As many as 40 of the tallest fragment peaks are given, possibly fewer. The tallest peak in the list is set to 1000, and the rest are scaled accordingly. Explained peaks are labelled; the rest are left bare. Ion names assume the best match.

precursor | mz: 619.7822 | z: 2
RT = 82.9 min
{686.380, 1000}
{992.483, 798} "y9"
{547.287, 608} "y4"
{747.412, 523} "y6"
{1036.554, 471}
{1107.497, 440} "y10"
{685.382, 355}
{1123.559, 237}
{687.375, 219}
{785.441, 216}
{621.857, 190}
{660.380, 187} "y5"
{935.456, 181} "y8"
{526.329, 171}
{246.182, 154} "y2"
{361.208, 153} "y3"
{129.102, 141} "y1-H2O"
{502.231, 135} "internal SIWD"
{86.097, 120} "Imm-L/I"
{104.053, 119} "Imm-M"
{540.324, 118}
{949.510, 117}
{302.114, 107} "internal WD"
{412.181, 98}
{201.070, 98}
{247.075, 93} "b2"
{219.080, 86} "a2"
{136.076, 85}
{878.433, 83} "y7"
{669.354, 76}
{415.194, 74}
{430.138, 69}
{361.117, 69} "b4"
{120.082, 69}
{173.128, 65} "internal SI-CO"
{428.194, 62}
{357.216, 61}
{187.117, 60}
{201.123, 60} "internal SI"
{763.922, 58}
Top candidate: MDGGMSIWDVK (99%)
PTMs: none
Monoisotopic mass: 1237.5471 Da
Error: +2.2 ppm
Matched intensity: 51%
Backbone bonds with an ion: 9 of 10
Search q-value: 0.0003
Measured neutral mass: 1237.550 Da
Peptide ends: one end was not made by the enzyme

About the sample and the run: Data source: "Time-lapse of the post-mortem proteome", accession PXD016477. The sample originates from Mus musculus. Recorded for this sample: strain: CBB6F1; material: mandible (dentary); genotype: wild type; treatment: post-mortem at 21 °C; time: 24 h post-mortem. Proteins were proteolysed with trypsin. MS/MS acquired on Q Exactive.